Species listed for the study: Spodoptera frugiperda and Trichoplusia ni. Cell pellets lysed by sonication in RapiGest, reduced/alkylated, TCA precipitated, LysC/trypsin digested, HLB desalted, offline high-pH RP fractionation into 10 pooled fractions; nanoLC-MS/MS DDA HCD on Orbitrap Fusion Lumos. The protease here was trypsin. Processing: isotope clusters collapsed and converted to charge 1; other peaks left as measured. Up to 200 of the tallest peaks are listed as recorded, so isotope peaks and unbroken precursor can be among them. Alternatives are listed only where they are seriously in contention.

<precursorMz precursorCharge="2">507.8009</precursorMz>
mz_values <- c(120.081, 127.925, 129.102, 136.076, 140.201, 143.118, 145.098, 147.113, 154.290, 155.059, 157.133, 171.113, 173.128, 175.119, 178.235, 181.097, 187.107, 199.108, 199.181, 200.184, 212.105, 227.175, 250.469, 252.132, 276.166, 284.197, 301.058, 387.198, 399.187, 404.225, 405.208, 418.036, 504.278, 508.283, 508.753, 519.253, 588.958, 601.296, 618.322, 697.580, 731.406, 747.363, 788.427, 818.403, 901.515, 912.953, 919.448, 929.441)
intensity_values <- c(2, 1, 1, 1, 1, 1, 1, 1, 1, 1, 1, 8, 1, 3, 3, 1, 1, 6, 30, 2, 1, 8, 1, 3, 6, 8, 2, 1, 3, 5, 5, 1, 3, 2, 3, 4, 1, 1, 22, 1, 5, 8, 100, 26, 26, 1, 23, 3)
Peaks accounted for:
mz,ion
143.118,int(LG-CO)
171.113,int(LG)
175.119,y1
199.181,a2
200.184,a2+i
227.175,b2
276.166,y2
284.197,b3
387.198,y3-H2O
405.208,y3
504.278,y4
601.296,y5-NH3
618.322,y5
731.406,y6
788.427,y7
901.515,y8
Top candidate: ILGLNVETR
P(correct): 99%
Runners-up: none close
Modified residues: none
Elemental formula: C44H79N13O14
Mass error: +0.3 ppm
Backbone bonds with an ion: 8 of 8
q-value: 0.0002
Source protein: Glutathione S-transferase 1-like (LOC113494907, A0A7E5VLP0)
Protein positions: 23-31
Species: Trichoplusia ni
Order not shown by the fragments: none